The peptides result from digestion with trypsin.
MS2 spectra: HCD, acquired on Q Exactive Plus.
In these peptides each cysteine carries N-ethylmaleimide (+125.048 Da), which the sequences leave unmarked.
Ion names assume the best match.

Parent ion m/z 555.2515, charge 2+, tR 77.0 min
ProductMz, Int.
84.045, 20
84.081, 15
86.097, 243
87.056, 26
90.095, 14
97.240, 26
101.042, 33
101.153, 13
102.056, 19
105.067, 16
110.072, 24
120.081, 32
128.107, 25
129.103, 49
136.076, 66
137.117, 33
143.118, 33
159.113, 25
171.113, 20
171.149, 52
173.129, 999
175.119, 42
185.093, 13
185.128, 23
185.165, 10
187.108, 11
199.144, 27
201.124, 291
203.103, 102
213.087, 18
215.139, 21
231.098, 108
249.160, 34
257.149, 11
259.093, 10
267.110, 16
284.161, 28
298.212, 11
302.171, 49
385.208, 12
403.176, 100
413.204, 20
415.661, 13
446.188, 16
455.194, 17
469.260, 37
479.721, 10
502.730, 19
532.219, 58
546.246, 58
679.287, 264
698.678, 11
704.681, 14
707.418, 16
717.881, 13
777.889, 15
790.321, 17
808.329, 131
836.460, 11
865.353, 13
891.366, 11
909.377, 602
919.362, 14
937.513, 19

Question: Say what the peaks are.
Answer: 84.045 -> imm(E-H2O) | 86.097 -> imm(L/I) | 102.056 -> imm(E) | 120.081 -> imm(F) | 173.129 -> a2 | 175.119 -> y1 | 201.124 -> b2 | 203.103 -> internal TE-CO | 213.087 -> internal TE-H2O | 215.139 -> internal IT | 231.098 -> internal TE | 284.161 -> b3-H2O | 302.171 -> b3 | 403.176 -> y2 | 413.204 -> b4-H2O | 446.188 -> y6-H2O²⁺ | 455.194 -> y6²⁺ | 502.730 -> y7-H2O²⁺ | 532.219 -> y3 | 546.246 -> parent-H2O²⁺ | 679.287 -> y4 | 790.321 -> y5-H2O | 808.329 -> y5 | 891.366 -> y6-H2O | 909.377 -> y6

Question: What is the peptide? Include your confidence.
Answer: SITEFECR
Match probability: 99%

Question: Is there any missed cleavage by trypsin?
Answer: None present.

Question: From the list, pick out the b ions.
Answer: b2 and b3.